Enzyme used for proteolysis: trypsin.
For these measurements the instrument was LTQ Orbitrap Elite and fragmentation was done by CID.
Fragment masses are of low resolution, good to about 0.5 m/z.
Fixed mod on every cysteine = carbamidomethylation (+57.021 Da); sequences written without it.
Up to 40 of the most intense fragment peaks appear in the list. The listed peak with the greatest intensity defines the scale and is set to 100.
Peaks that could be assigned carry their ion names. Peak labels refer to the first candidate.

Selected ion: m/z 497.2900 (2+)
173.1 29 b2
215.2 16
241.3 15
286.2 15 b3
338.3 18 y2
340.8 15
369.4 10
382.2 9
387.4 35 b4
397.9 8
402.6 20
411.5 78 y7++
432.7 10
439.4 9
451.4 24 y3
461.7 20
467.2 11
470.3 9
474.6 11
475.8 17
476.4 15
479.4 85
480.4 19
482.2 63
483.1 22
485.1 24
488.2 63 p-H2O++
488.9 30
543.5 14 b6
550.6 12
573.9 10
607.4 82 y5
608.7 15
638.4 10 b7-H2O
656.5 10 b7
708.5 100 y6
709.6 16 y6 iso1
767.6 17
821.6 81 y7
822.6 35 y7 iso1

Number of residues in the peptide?
9 residues.

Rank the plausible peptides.
1) TAITGVIYR | almost certain

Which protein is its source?
Multidrug resistance-associated protein 1 (ABCC3, A0A8C0NRM3), residues 378 to 386.

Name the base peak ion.
At m/z 708.5 the ion is y6, which denotes the last 6 residues (TGVIYR), charge 1+.